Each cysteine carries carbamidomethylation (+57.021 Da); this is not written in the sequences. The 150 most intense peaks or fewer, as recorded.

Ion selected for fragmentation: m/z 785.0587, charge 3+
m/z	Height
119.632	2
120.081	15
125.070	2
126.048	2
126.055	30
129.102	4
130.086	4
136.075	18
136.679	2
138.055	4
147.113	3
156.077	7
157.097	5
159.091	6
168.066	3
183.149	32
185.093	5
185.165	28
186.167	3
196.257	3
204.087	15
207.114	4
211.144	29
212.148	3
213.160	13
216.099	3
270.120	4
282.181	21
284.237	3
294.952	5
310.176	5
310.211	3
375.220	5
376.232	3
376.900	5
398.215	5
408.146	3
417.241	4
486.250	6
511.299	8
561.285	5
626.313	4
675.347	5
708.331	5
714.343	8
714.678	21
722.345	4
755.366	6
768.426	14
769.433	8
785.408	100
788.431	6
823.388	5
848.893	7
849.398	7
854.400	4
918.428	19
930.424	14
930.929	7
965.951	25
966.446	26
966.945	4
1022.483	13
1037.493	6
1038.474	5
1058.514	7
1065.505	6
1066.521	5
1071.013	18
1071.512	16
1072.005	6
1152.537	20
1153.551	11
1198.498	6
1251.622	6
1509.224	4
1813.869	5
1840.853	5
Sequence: VLPLAYSQETVSFYEDLKNH - high
Chemical formula: C108H161N25O34
Monoisotopic mass: 2352.1638 Da
Precursor mass error: -4.0 ppm
Matched intensity: 53%
Cleavages seen: 15 of 19
Observed mass: 2352.154 Da
Annotation:
mz,ion
120.081,immonium F
136.075,immonium Y
156.077,y1+
183.149,int. LP-CO
185.165,a2+
186.167,a2+ 13C
211.144,int. LP
212.148,int. LP 13C
213.160,b2+
216.099,int. SQ
270.120,y2+
282.181,int. PLA
310.211,b3+
398.215,y3+
511.299,y4+
626.313,y5+
714.343,y18+++
755.366,y6+
848.893,y14++
849.398,y14++ 13C
918.428,y7+
930.424,y15++
930.929,y15++ 13C
965.951,y16++
966.446,y16++ 13C
966.945,y16++ 13C2
1022.483,y17++
1065.505,y8+
1071.013,y18++
1071.512,y18++ 13C
1072.005,y18++ 13C2
1152.537,y9+
1251.622,y10+

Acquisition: The sample is from Homo sapiens. Fragmentation | HCD.